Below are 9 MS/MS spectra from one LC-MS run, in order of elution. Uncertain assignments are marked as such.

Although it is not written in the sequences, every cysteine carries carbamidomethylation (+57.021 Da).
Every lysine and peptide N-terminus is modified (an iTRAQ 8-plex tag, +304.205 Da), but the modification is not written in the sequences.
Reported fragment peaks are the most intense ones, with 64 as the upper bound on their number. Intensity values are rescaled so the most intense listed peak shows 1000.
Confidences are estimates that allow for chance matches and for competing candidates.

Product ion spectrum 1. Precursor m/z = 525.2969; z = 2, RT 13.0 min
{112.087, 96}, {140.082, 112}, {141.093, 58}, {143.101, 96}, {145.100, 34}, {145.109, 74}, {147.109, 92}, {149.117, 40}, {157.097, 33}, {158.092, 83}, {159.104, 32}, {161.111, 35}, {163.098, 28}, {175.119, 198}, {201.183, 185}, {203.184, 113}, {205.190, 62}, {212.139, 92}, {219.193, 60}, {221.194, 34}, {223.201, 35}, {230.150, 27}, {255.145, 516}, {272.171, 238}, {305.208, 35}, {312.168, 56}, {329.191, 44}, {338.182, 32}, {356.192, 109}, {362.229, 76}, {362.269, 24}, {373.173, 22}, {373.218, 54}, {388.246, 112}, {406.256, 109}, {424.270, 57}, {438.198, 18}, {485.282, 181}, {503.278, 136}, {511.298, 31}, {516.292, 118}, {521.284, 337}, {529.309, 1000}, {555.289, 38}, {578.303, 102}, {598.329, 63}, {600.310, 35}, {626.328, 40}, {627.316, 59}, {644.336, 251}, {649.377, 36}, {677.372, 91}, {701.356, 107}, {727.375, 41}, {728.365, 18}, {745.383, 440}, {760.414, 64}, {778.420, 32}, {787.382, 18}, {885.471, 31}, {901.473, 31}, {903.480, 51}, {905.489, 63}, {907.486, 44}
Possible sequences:
* GDLSTPR (prob. 0.25)
Annotation: 112.087 [imm(R-NH3)]; 158.092 [y1-NH3]; 175.119 [y1]; 255.145 [y2-NH3]; 272.171 [y2]; 356.192 [y3-NH3]; 362.229 [b1]; 373.218 [y3]; 516.292 [prec-H2O²⁺]; 649.377 [a4]; 677.372 [b4]; 760.414 [b5-H2O]; 778.420 [b5]

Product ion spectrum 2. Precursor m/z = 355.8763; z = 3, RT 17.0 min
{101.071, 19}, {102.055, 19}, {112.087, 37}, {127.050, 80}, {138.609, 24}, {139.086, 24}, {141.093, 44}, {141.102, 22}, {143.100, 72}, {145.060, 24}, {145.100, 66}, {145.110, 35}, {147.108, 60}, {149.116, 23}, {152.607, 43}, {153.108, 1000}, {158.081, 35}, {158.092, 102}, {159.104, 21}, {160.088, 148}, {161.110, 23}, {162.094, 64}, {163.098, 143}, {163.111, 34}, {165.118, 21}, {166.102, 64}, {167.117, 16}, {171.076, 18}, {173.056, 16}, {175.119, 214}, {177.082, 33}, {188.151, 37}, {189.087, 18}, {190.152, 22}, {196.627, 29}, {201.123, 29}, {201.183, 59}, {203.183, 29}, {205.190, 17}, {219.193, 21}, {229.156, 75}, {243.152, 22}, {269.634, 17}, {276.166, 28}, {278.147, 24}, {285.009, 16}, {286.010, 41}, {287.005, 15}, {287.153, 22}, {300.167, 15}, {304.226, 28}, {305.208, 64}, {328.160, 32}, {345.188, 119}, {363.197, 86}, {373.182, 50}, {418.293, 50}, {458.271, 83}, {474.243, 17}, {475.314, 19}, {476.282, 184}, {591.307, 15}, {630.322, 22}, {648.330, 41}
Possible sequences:
* LGDLSTR (prob. 0.95)
Annotation: 112.087 [imm(R-NH3)]; 158.092 [y1-NH3]; 175.119 [y1]; 276.166 [y2]; 287.153 [y5-H2O²⁺]; 345.188 [y3-H2O]; 363.197 [y3]; 418.293 [b1]; 458.271 [y4-H2O]; 475.314 [b2]; 476.282 [y4]; 591.307 [y5]; 630.322 [y6-H2O]; 648.330 [y6]

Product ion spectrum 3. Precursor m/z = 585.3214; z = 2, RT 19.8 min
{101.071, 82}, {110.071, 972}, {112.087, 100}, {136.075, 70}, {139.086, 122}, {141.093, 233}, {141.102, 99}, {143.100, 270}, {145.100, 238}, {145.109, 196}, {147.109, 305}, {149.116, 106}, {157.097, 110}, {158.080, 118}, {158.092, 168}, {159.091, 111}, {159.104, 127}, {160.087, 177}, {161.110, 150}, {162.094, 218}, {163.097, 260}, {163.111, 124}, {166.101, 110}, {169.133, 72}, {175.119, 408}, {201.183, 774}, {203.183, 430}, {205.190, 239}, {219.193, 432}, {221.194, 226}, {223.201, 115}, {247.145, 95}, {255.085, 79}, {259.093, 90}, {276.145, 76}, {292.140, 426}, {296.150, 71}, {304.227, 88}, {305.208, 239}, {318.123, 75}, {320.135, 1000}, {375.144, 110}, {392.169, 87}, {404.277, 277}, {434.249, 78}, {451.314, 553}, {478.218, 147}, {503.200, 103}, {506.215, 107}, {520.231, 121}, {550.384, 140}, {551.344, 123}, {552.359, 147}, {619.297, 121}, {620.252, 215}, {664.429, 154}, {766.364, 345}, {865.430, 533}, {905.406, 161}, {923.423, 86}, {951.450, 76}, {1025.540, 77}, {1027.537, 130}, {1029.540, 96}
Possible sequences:
* VFVQGCR (prob. 0.80)
Annotation: 101.071 [imm(Q)]; 112.087 [imm(R-NH3)]; 158.092 [y1-NH3]; 175.119 [y1]; 318.123 [y2-NH3]; 375.144 [y3-NH3]; 392.169 [y3]; 404.277 [b1]; 503.200 [y4-NH3]; 520.231 [y4]; 551.344 [b2]; 619.297 [y5]; 766.364 [y6]

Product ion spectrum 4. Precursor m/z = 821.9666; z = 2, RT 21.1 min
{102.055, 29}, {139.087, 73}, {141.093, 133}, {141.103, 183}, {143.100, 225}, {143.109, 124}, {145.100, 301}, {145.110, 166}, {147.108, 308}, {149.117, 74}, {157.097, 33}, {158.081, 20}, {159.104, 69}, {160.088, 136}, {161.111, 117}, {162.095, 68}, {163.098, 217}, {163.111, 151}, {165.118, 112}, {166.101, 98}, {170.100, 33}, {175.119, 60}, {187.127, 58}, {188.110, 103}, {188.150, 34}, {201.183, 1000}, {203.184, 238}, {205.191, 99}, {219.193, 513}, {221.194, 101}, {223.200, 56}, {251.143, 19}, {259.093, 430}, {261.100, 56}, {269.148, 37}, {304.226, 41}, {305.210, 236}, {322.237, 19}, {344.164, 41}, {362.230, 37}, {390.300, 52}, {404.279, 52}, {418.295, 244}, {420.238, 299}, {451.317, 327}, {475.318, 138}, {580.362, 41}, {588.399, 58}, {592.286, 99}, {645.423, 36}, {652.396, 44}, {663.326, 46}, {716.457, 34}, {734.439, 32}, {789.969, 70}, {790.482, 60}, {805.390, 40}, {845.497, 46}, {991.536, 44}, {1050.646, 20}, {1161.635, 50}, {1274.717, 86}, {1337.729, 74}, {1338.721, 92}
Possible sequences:
* IGIGAEM(ox)AEK (prob. 0.90)
Annotation: 102.055 [imm(E)]; 305.210 [cleaved tag]; 390.300 [a1]; 418.295 [b1]; 451.317 [y1]; 475.318 [b2]; 580.362 [y2]; 588.399 [b3]; 645.423 [b4]; 716.457 [b5]; 789.969 [prec-CH4SO²⁺]; 845.497 [b6]; 991.536 [y7-CH4SO]; 1161.635 [y9-CH4SO]

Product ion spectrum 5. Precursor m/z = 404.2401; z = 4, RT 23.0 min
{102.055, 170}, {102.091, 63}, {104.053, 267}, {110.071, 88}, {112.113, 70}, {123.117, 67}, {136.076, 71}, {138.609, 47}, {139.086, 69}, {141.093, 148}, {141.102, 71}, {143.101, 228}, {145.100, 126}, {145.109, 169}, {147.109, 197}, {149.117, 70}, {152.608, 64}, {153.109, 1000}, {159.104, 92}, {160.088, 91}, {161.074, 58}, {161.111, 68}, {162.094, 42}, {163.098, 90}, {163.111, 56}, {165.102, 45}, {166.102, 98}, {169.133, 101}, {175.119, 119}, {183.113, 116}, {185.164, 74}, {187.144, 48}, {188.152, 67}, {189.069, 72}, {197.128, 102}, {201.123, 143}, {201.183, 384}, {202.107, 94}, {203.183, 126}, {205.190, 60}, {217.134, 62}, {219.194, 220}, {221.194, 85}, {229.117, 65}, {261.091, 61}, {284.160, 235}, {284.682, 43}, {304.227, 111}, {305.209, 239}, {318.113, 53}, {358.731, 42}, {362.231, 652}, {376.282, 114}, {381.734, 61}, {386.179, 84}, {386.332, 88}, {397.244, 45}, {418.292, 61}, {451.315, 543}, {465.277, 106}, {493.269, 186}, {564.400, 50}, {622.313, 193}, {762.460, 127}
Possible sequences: unknown

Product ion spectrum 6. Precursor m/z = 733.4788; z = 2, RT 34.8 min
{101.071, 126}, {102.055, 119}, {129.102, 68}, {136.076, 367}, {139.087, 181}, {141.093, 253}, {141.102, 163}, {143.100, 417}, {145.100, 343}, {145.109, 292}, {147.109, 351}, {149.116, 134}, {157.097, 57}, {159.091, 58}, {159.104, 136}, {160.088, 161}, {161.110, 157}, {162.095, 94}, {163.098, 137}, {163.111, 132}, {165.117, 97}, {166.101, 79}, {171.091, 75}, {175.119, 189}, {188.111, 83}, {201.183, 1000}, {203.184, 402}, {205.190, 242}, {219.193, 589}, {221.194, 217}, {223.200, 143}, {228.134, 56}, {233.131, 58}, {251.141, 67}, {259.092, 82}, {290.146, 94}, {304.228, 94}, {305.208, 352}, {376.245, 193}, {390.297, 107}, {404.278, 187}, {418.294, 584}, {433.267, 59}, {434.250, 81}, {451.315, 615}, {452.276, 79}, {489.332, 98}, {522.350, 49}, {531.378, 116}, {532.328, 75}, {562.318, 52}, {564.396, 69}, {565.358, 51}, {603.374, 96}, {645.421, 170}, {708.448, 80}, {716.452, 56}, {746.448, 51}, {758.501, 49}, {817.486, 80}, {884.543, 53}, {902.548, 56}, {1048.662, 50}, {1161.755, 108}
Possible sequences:
* ILNLGISK (prob. 0.25)
* ILNLGSIK (prob. 0.20)
Annotation for the leading candidate: 305.208 [cleaved tag]; 390.297 [a1]; 418.294 [b1]; 451.315 [y1]; 531.378 [b2]; 645.421 [b3]; 708.448 [y4]; 758.501 [b4]; 1048.662 [y7]

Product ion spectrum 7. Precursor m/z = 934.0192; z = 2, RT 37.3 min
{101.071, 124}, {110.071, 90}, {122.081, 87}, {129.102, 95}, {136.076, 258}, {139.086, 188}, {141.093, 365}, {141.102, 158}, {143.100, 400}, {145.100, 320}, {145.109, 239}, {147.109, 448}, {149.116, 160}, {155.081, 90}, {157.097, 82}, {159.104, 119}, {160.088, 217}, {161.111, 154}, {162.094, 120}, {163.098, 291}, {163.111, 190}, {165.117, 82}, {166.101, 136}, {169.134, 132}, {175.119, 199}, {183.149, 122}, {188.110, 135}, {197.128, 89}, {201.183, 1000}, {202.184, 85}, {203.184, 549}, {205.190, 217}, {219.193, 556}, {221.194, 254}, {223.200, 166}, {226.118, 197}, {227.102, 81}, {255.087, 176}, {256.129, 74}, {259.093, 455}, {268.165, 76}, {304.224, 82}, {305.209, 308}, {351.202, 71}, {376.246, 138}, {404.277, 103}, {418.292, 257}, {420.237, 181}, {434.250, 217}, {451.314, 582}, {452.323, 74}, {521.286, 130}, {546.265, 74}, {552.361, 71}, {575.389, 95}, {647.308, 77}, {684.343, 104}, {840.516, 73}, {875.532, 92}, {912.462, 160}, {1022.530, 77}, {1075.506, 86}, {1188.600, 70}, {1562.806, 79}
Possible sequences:
* ESYIDYLVEK (prob. 0.80)
Annotation: 136.076 [imm(Y)]; 305.209 [cleaved tag]; 434.250 [b1]; 451.314 [y1]; 521.286 [b2]; 684.343 [b3]; 912.462 [b5]; 1075.506 [b6]; 1188.600 [b7]

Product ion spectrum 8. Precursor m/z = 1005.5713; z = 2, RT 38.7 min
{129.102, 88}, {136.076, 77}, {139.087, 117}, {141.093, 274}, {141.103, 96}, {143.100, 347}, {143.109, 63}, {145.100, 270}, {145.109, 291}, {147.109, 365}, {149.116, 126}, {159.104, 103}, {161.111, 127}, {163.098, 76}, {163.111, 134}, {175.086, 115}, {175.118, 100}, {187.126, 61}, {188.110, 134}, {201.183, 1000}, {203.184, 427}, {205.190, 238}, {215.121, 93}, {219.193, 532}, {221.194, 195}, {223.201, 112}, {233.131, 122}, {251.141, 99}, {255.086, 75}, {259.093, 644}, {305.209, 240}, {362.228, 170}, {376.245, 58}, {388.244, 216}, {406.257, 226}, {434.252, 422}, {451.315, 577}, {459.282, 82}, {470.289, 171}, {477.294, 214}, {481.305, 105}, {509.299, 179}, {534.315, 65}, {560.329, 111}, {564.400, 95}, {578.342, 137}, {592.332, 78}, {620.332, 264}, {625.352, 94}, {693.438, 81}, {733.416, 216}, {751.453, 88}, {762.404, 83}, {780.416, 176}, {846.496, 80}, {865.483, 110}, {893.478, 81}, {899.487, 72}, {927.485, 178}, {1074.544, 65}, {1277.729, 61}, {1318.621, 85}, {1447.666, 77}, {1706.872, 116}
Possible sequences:
* EWILGNLEGSGVK (prob. 0.75)
Annotation: 305.209 [cleaved tag]; 406.257 [a1]; 434.252 [b1]; 451.315 [y1]; 592.332 [a2]; 620.332 [b2]; 733.416 [b3]; 751.453 [y5]; 846.496 [b4]; 1277.729 [y10]

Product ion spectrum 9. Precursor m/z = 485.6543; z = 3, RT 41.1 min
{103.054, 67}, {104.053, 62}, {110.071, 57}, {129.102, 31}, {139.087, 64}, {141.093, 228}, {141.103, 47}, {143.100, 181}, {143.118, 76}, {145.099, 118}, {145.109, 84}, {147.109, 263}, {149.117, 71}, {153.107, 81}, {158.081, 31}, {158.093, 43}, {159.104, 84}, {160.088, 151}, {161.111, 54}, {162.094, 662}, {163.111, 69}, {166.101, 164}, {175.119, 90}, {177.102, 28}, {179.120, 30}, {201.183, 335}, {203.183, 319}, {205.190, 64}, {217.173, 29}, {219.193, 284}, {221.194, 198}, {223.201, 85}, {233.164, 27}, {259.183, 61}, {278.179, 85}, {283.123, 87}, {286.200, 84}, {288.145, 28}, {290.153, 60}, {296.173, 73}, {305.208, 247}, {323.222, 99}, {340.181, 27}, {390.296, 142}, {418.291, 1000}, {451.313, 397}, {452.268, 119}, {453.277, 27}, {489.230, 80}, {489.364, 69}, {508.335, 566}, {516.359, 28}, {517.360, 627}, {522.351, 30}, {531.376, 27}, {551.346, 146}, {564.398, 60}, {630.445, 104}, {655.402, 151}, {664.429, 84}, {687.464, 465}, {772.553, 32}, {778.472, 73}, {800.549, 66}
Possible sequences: no confident match

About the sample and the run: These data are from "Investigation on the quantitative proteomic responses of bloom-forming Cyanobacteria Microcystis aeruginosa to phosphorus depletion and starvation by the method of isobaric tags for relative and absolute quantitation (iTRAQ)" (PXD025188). The sample was sourced from Microcystis aeruginosa. Recorded for this sample: strain: FACHB-905; material: cells; medium: BG-11 with varied phosphorus; time: 7 days; mixed conditions: phosphorus 5.4 mg/L (2 replicates), 0.054 mg/L (3 replicates), 0 mg/L (3 replicates); fraction: SCX fraction 6. The sample was digested using trypsin. Precursors were fragmented using HCD; instrument: Q Exactive HF.